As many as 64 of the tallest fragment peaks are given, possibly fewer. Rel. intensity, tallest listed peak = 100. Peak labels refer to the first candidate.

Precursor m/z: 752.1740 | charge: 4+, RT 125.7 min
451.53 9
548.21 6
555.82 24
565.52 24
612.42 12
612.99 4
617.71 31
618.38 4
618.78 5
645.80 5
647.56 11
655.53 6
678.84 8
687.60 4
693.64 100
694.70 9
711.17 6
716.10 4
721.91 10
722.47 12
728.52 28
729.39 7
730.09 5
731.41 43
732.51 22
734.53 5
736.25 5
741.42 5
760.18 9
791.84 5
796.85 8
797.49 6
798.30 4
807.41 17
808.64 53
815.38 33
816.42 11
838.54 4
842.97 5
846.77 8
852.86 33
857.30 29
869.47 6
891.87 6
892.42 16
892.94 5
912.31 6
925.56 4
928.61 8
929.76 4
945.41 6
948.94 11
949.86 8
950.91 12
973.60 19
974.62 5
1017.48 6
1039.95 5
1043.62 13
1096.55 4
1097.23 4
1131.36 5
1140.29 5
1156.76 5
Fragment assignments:
mz,ion
451.53,y1
565.52,y2
728.52,y3
815.38,y4
928.61,y5
1043.62,y6
1156.76,y7
647.56,y8^2
892.42,y12^2
948.94,y13^2
796.85,y17^3
618.38,b3
973.60,b6
555.82,b7^2
612.42,b8^2
807.41,b11^2
857.30,b12^2
925.56,b13^2
617.71,b13^3
693.64,b15^3
731.41,b16^3
760.18,b17^3
852.86,b19^3
797.49,y4-18
729.39,y3 13C
816.42,y4 13C
929.76,y5 13C
974.62,b6 13C
Suggested sequence: (tmtpro)-VVDNLQHLYNLVHLDLSYNK(tmtpro) (confident, 99%)
Modified residues: a TMTpro tag on the N-terminus and a TMTpro tag on K20; Precursor mass error: +1.2 ppm; Bond coverage: 13 of 19; From protein: Nischarin (Nisch, Q80TM9); Protein's organism: Mus musculus

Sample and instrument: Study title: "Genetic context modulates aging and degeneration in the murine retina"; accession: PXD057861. Organism(s): Mus musculus. Conditions of this sample: material: retina; mixed conditions: nine mouse strains at 4, 12 and 18 months, both sexes, plus pooled carrier channel. The protease here was trypsin. Spectra from Orbitrap Eclipse, fragmentation method CID. Fragment m/z values are accurate only to about 0.5.